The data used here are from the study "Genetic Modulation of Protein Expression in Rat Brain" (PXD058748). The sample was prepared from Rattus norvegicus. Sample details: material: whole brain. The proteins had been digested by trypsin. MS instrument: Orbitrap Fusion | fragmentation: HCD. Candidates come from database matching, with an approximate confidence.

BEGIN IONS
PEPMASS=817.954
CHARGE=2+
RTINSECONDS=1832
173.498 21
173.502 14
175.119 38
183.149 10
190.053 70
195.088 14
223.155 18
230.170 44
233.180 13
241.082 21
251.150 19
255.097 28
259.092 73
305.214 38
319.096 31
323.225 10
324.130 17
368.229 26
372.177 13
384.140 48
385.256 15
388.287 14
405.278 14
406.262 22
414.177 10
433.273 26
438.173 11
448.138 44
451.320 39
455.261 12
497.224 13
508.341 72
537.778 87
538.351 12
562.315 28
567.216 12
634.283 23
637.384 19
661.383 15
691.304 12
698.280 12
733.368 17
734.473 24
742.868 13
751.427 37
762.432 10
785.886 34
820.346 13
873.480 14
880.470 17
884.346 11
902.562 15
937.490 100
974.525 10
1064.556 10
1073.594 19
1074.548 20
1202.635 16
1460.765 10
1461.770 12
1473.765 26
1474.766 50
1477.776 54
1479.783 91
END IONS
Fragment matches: y(1) +R (175.119), y(3) +PI (385.256), y(9) (873.480), y(10) +T (974.525), y(11) +V (1073.594), y(12) +E (1202.635), b(1) +(tmtpro)-Q (433.273), b(2) +E (562.315), b(3) +V (661.383), b(4) +T (762.432), b(8) (1064.556), y(3)-NH3 (368.229), y(4)-NH3 (455.261), a(1) (405.278), tag ion (305.214)
Proposed sequence: (tmtpro)-QEVTGSSAVSPIR, 99%
Molecular formula: C63[13C]7H120N18[15N]2O24
Calculated mass: 1633.8960 Da
Explained intensity: 17%
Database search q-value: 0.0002
From protein: Connector enhancer of kinase suppressor of ras 2 (Cnksr2, Q9Z1T4)
Position in protein: 747-759
Organism: Rattus norvegicus
Precursor neutral mass: 1633.893 Da
Residues the ladder does not order: G5-A8, V9-S10, P11-I12